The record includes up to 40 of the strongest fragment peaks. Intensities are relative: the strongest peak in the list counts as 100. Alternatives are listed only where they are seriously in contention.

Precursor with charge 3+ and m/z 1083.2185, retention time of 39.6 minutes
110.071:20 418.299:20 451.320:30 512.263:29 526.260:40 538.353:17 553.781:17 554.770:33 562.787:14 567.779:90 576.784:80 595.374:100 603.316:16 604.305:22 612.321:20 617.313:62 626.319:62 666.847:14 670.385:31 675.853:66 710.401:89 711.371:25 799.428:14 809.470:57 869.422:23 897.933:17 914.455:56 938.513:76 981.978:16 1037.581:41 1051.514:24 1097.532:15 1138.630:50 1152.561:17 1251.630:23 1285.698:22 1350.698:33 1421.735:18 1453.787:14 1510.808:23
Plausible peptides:
- (tmtpro)-LHDEDHTVVASNN(deam)GPAFTVEVDGSK(tmtpro) (95%)
- (tmtpro)-LHDEDHTVVASN(deam)NGPAFTVEVDGSK(tmtpro) (5%)
Positional isomers that this scan does not fully resolve.
Modified residues: a TMTpro tag on the N-terminus, deamidation on N13 and a TMTpro tag on K25
Molecular formula: C128[13C]14H221N33[15N]4O49
Theoretical neutral mass: 3246.6290 Da
Precursor error: +1.4 ppm
Bonds covered: 20 of 24
Protein match: Propionyl-CoA carboxylase alpha chain, mitochondrial (Pcca, Q91ZA3)
Ion assignments for the first candidate: 451.320 y1 +K(tmtpro), 538.353 y2 +S, 595.374 y3 +G, 710.401 y4 +D, 809.470 y5 +V, 938.513 y6 +E, 1037.581 y7 +V, 1138.630 y8 +T, 1285.698 y9 +F, 1453.787 y11 +PA, 1510.808 y12 +G, 418.299 b1 +(tmtpro)-L, 670.385 b3 +HD, 799.428 b4 +E, 914.455 b5 +D, 1051.514 b6 +H, 526.260 b6^2, 1152.561 b7 +T, 576.784 b7^2, 1251.630 b8 +V, 626.319 b8^2, 1350.698 b9 +V, 675.853 b9^2, 1421.735 b10 +A, 711.371 b10^2, 869.422 b13^2 +SNN(deam), 897.933 b14^2 +G, 981.978 b16^2 +PA, 567.779 b7-18^2, 617.313 b8-18^2, 666.847 b9-18^2, 1097.532 b18-17^2, 110.071 imm. H

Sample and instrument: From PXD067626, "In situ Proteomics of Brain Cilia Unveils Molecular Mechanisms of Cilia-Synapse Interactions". Species of origin: Mus musculus. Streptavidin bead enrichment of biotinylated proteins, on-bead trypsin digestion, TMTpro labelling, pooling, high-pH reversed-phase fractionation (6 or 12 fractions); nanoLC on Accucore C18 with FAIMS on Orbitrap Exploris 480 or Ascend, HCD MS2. Sample conditions: extract: streptavidin-enriched biotinylated proteins; fraction: fraction 4. Enzymatic digestion was performed using trypsin. The fragmentation method was HCD.